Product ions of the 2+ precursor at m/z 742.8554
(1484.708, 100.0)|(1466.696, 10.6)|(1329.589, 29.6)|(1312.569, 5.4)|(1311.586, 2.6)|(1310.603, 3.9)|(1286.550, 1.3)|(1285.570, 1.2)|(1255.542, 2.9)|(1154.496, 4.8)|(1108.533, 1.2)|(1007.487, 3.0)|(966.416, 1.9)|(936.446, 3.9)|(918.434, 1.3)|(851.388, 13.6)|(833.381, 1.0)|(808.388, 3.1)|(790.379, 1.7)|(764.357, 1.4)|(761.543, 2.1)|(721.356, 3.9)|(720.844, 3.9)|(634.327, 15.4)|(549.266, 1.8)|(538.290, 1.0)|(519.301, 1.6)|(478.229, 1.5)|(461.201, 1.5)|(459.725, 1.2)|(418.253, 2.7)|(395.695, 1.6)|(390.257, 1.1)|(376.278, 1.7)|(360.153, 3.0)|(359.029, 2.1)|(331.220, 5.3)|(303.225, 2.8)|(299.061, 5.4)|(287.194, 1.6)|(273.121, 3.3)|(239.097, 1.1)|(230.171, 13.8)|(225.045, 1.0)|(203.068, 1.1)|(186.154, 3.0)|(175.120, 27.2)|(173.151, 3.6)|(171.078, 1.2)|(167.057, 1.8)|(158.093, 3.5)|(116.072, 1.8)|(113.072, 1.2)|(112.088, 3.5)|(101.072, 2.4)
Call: (tmt)-TSTDSSQATSDR [99%]
Modifications: a TMT 6/10/11-plex tag on the N-terminus
Chemical formula: C54[13C]4H98N17[15N]O27
Mass error: +0.6 ppm
Share of listed intensity explained: 72%
Cleavages seen: 10 of 11
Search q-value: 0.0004
Protein: Shikimate dehydrogenase (NADP(+)) (aroE, Q0K6Y5)
Position in protein: 2-13
Organism: Cupriavidus necator
Residues the ladder does not order: S10-D11
What each peak is: 101.072 is imm. Q, 112.088 is imm. R-NH3, 158.093 is y1-NH3, 175.120 is y1, 230.171 is intact tag, 273.121 is y2-NH3, 303.225 is a1, 331.220 is b1, 360.153 is y3-NH3, 390.257 is a2, 418.253 is b2, 461.201 is y4-NH3, 478.229 is y4, 519.301 is b3, 549.266 is y5, 634.327 is b4, 721.356 is b5, 764.357 is y7, 790.379 is b6-H2O, 808.388 is b6, 833.381 is y8-H2O, 851.388 is y8, 918.434 is b7-H2O, 936.446 is b7, 966.416 is y9, 1007.487 is b8, 1108.533 is b9, 1154.496 is y11, 1310.603 is b11, 1484.708 is p

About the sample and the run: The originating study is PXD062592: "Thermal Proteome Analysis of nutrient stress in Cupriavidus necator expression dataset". Organism: Cupriavidus necator H16. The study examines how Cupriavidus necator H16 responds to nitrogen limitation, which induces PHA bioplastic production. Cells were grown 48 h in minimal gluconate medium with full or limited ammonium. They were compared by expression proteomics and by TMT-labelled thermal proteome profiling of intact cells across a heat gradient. Conditions of this sample: strain: H16; material: cells. The peptides come from proteins digested with trypsin. Acquired on Q Exactive. Where isotope peaks gave a fragment's charge, it was converted to its singly charged m/z.